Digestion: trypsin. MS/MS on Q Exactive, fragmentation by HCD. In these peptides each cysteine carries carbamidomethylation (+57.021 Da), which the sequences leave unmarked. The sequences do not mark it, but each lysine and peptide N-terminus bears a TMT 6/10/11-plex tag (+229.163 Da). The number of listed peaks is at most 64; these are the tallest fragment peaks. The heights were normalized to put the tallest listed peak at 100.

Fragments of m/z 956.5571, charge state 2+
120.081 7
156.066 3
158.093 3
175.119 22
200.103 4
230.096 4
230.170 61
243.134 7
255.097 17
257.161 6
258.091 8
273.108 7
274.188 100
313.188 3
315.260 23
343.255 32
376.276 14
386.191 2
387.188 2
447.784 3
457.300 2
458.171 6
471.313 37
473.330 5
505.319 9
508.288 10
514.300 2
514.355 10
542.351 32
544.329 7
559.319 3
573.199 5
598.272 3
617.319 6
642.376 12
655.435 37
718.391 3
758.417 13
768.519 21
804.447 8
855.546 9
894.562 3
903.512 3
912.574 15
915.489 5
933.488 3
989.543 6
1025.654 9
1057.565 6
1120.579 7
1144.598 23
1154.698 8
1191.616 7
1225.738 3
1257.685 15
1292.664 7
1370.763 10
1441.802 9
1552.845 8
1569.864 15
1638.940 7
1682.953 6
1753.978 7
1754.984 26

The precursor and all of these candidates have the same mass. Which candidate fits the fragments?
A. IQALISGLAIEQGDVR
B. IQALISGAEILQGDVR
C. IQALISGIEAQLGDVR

Candidate C: IQALISGIEAQLGDVR.

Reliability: confident, 99%
Annotated peaks: {"y1-NH3": 158.09, "y1": 175.12, "int. QA": 200.10, "cleaved tag": 230.17, "int. IE": 243.13, "y2-NH3": 257.16, "y2": 274.19, "int. QAL": 313.19, "a1": 315.26, "b1": 343.26, "int. SGIE": 387.19, "b2": 471.31, "a3": 514.36, "b3": 542.35, "y5": 559.32, "b4": 655.44, "y7": 758.42, "b5": 768.52, "b6": 855.55, "b7-H2O": 894.56, "b7": 912.57, "b8": 1025.65, "y10": 1057.57, "y11": 1144.60, "b9": 1154.70, "b10": 1225.74, "y12": 1257.69, "y13": 1370.76, "y14": 1441.80, "y15-NH3": 1552.85, "y15": 1569.86, "b14": 1638.94}